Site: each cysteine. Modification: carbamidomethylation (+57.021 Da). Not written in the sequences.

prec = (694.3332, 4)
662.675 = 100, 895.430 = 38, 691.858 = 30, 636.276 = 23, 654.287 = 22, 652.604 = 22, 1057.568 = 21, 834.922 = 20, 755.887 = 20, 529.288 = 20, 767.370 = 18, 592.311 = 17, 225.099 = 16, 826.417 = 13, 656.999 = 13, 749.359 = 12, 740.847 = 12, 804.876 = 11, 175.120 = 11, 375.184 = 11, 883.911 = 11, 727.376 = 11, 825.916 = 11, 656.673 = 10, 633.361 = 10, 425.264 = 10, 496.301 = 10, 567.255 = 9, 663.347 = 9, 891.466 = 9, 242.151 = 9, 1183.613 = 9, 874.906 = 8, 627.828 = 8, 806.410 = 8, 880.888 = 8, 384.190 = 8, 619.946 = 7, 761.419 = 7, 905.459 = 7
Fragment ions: b9+ 895.430; y14-H3PO4++ 691.858; b7-H2O+ 636.276; b7+ 654.287; y9+ 1057.568; y18-H3PO4++ 834.922; y16-H3PO4++ 755.887; y9++ 529.288; b8+ 767.370; y11-H3PO4++ 592.311; b2+ 225.099; b8-H2O+ 749.359; y14++ 740.847; y16++ 804.876; y1+ 175.120; b8-H2O++ 375.184; y18++ 883.911; y15-H3PO4++ 727.376; y5+ 633.361; y3+ 425.264; y4+ 496.301; b6+ 567.255; y13-H3PO4++ 663.347; y19-H3PO4++ 891.466; int. LQ 242.151; y11-H3PO4+ 1183.613; y18-H2O++ 874.906; y12-H3PO4++ 627.828; y17-H3PO4++ 806.410; b8++ 384.190; y6+ 761.419
Possible peptides:
* SHSSPASLQLGTGAGAAGS(ph)PAQQHAHLR, 99%
Theoretical neutral mass: 2773.3046 Da
Bond coverage: 14 of 27
Order not fixed by the main ion series: S1-H2, S3-A6, G11-T12, G13-A14, G15-S19, P20-Q22, H26-L27

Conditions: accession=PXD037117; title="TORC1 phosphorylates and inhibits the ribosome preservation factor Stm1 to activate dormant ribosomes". The study covers Saccharomyces cerevisiae and Homo sapiens. The sample: extract: phosphopeptides (Fe(III)-IMAC enrichment). Spectra from Orbitrap Fusion Lumos.